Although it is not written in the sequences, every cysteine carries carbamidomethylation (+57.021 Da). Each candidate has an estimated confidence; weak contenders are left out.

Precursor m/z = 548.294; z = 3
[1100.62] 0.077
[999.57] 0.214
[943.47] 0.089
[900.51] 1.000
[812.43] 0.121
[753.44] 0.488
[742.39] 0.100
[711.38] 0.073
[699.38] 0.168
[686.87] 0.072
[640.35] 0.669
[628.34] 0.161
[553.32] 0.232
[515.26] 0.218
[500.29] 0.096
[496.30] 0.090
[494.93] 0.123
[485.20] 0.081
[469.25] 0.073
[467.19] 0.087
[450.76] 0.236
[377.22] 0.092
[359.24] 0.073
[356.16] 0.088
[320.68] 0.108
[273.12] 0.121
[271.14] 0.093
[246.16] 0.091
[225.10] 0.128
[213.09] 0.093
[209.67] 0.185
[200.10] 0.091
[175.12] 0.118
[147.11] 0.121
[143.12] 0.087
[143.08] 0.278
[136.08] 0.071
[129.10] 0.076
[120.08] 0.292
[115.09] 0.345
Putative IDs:
* AAQTGNTVFLSGHIAR, probability 99%
Elemental formula: C71H115N23O22
Intensity explained: 69%
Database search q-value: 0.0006
Protein: Putative translation initiation inhibitor (Endoribonuclease), YjgF-family (H16_A2660, Q0K8D1)
Neutral mass: 1641.860 Da
Termini: one end was not made by the enzyme
Residues the ladder does not order: T4-N6
Ion assignments: 115.09 -> a_2 | 120.08 -> imm. F | 143.08 -> b_2 | 175.12 -> y_1 | 200.10 -> internal AQ | 246.16 -> y_2 | 271.14 -> b_3 | 273.12 -> internal TGN | 320.68 -> y_6 2+ | 359.24 -> y_3 | 377.22 -> y_7 2+ | 450.76 -> y_8 2+ | 496.30 -> y_4 | 500.29 -> y_9 2+ | 553.32 -> y_5 | 640.35 -> y_6 | 686.87 -> y_13 2+ | 753.44 -> y_7 | 900.51 -> y_8 | 999.57 -> y_9 | 1100.62 -> y_10

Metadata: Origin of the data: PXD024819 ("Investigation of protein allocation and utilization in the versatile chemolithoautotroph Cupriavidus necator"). Sample from Cupriavidus necator H16. Conditions of this sample: strain: H16 (DSM 428); genome: GCA_000009285.2; material: whole cells; setting: chemostat steady state; medium: minimal medium, ammonium limitation (fructose carbon source); dilution rate: 0.25 per hour. Enzyme: trypsin. MS instrument: Q Exactive HF | fragmentation: HCD.